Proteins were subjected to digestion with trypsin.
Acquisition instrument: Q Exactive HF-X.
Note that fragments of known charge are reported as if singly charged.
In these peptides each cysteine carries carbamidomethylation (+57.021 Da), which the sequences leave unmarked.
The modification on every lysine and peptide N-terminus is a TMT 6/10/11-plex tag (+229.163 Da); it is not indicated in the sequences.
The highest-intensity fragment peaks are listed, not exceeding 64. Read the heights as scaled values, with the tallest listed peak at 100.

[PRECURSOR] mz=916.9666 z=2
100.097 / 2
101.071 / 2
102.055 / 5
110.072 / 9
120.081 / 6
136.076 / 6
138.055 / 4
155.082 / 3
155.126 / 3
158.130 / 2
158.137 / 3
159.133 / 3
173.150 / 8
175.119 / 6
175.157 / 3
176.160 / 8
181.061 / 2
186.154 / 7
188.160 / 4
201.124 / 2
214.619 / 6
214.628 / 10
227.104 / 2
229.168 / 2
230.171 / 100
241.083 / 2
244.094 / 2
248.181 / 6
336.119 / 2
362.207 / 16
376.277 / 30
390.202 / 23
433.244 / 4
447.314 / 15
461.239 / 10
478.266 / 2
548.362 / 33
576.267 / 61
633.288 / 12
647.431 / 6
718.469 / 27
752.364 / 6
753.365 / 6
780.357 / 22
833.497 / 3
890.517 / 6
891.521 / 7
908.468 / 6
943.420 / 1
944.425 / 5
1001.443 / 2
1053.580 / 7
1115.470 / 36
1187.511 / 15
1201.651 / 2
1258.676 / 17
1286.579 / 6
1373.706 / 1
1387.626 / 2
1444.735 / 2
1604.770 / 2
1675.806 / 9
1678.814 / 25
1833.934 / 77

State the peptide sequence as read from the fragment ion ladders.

Precursor neutral mass is 1831.919 Da (m/z 916.9666, charge state 2+).

Series: y; read from: C-terminus; start: water plus a proton (19.018):
y1 376.277: +357.259 = K(+229.16)
y2 447.314: +71.037 = A
y3 548.362: +101.048 = T
y4 647.431: +99.069 = V
y5 718.469: +71.038 = A
y6 833.497: +115.028 = D
y7 890.517: +57.020 = G
y8 1053.580: +163.063 = Y
From the last y ion to the intact peptide (MH+): 779.35 = unidentified residues

b ions read from the N-terminal end; the starting point is a proton (1.007):
b1 390.202: +389.195 = C(+57.02) with the terminal +229.16
b2 461.239: +71.037 = A
b3 576.267: +115.028 = D
b4 633.288: +57.021 = G
b5 780.357: +147.069 = F
b6 943.420: +163.063 = Y
b8 1115.470: +172.050 = maybe D + G; order not shown

Peptide match CADGFYGDAVTAK; calc. mass 1831.918 Da.

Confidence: near certain, 99%
Matched peaks: 120.081 is imm. F, 136.076 is imm. Y, 201.124 is internal VT, 230.171 is cleaved tag, 244.094 is internal ADG, 336.119 is internal YGD, 362.207 is a1, 376.277 is y1, 390.202 is b1, 433.244 is a2, 447.314 is y2, 461.239 is b2, 548.362 is y3, 576.267 is b3, 633.288 is b4, 647.431 is y4, 718.469 is y5, 752.364 is a5, 780.357 is b5, 833.497 is y6, 890.517 is y7, 891.521 is y7 13C, 943.420 is b6, 1053.580 is y8, 1115.470 is b8